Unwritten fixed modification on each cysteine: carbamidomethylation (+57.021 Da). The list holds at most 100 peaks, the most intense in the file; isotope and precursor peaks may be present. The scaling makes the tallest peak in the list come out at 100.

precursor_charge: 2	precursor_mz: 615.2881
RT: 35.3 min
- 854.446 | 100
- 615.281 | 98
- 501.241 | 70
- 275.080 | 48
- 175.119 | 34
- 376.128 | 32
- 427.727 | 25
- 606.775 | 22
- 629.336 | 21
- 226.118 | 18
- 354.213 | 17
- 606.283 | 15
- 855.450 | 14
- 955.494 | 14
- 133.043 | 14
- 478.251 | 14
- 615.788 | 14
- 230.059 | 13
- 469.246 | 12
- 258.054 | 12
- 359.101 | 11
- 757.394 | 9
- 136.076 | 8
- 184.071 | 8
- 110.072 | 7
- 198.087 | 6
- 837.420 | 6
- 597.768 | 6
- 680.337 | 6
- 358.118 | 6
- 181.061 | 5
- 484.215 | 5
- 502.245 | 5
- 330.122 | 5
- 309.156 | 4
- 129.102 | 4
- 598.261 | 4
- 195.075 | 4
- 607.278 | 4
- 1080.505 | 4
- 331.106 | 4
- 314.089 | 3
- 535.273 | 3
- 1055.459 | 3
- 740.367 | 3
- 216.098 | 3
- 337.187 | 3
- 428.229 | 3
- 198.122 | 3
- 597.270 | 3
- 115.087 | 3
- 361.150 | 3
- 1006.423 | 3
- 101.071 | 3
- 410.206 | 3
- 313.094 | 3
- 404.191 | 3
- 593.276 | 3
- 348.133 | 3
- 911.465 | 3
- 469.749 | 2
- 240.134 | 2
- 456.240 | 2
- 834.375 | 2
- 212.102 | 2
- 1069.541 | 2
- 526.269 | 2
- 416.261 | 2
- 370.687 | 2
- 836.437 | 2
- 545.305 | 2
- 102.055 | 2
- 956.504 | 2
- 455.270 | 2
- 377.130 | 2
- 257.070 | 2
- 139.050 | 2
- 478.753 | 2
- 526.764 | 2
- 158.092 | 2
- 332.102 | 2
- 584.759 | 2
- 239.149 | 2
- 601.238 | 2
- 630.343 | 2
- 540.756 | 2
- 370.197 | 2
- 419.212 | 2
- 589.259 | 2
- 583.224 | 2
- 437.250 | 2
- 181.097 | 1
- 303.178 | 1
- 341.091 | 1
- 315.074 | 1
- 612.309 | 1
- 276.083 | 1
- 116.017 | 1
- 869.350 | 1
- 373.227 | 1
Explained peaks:
y7: 854.45
y4: 501.24
b2: 275.08
y1: 175.12
b3: 376.13
y7++: 427.73
precursor-NH3++: 606.78
y5: 629.34
PQ internal: 226.12
PQK internal: 354.21
precursor-H2O++: 606.28
y7 iso1: 855.45
y8: 955.49
a1: 133.04
y8++: 478.25
y8-H2O++: 469.25
b2-NH3: 258.05
b3-NH3: 359.10
y6: 757.39
NT-H2O internal: 198.09
y7-NH3: 837.42
PQKPND internal: 680.34
b3-H2O: 358.12
y4-NH3: 484.22
y4 iso1: 502.25
precursor-NH3++ iso1: 607.28
y9++: 535.27
b9: 1055.46
y6-NH3: 740.37
NT internal: 216.10
y7++ iso1: 428.23
PQ-CO internal: 198.12
imm. Q: 101.07
y3: 404.19
a3: 348.13
y8-H2O++ iso1: 469.75
PN internal: 212.10
y9: 1069.54
y9-H2O++: 526.27
y6-NH3++: 370.69
y7-H2O: 836.44
y8 iso1: 956.50
b3 iso1: 377.13
b2-H2O: 257.07
y8++ iso1: 478.75
y1-NH3: 158.09
b5: 601.24
y5 iso1: 630.34
y6-H2O++: 370.20
y7-NH3++: 419.21
b5-H2O: 583.22
y5-NH3: 612.31
b2 iso1: 276.08
Likeliest peptide: CNTPQKPNDR
Assignment confidence: very strong
Other candidates: none
Formula: C48H80N18O18S
Calculated mass: 1228.5619 Da
Explained intensity: 70%
Bond coverage: 8 of 9
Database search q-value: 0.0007
Protein match: Long-chain fatty acid transport protein 2 (Slc27a2, O35488)
Protein positions: 320-329
Organism: Mus musculus
Observed mass: 1228.562 Da
Cleavage: one end was not made by the enzyme
Residues the ladder does not order: N8-D9

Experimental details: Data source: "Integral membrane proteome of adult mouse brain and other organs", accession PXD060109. Sample: Mus musculus. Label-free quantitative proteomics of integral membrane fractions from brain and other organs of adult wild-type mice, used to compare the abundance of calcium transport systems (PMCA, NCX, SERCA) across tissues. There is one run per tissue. Recorded for this sample: genotype: wild type; material: kidney; extract: integral membrane fraction (carbonate-extracted); time: adult. The sample was digested using trypsin.